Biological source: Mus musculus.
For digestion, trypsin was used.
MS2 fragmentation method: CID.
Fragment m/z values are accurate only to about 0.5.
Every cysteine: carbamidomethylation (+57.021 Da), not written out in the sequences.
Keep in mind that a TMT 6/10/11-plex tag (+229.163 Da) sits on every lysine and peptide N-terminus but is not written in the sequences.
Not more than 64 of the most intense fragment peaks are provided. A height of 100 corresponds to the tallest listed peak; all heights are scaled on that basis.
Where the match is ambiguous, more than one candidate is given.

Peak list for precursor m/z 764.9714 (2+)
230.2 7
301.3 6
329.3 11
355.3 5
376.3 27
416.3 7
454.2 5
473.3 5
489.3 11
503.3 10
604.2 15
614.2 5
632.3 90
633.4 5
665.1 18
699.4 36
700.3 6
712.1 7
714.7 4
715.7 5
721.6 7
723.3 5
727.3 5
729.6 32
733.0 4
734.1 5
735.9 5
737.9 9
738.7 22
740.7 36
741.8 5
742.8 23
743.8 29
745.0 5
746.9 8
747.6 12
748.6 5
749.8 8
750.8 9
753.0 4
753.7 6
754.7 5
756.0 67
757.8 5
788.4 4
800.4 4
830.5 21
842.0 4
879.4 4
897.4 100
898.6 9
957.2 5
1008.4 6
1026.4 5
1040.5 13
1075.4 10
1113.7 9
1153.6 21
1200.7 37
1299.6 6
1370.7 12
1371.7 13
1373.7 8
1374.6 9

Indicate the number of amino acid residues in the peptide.
Its length is 10 residues.

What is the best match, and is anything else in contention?
* VSSEPTPLLK (confident)

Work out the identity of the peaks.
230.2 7 unassigned
301.3 6 a1
329.3 11 b1
355.3 5 unassigned
376.3 27 y1
416.3 7 b2
454.2 5 unassigned
473.3 5 unassigned
489.3 11 y2
503.3 10 b3
604.2 15 a4
614.2 5 b4-H2O
632.3 90 b4
633.4 5 b4 13C
665.1 18 unassigned
699.4 36 y4
700.3 6 y4 13C
712.1 7 unassigned
714.7 4 unassigned
715.7 5 unassigned
721.6 7 unassigned
723.3 5 unassigned
727.3 5 unassigned
729.6 32 b5
733.0 4 unassigned
734.1 5 unassigned
735.9 5 unassigned
737.9 9 unassigned
738.7 22 unassigned
740.7 36 unassigned
741.8 5 unassigned
742.8 23 unassigned
743.8 29 unassigned
745.0 5 unassigned
746.9 8 unassigned
747.6 12 unassigned
748.6 5 unassigned
749.8 8 unassigned
750.8 9 unassigned
753.0 4 unassigned
753.7 6 unassigned
754.7 5 unassigned
756.0 67 prec-H2O(2+)
757.8 5 unassigned
788.4 4 unassigned
800.4 4 y5
830.5 21 b6
842.0 4 unassigned
879.4 4 unassigned
897.4 100 y6
898.6 9 y6 13C
957.2 5 unassigned
1008.4 6 unassigned
1026.4 5 unassigned
1040.5 13 b8
1075.4 10 unassigned
1113.7 9 y8
1153.6 21 b9
1200.7 37 y9
1299.6 6 unassigned
1370.7 12 unassigned
1371.7 13 unassigned
1373.7 8 unassigned
1374.6 9 unassigned

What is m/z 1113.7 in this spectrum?
Assignment for m/z 1113.7: y8, i.e. the last 8 residues (SEPTPLLK), charge 1+.

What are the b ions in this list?
b1, b2, b3, b4, b5, b6, b8 and b9.

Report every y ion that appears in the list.
y1, y2, y4, y5, y6, y8 and y9.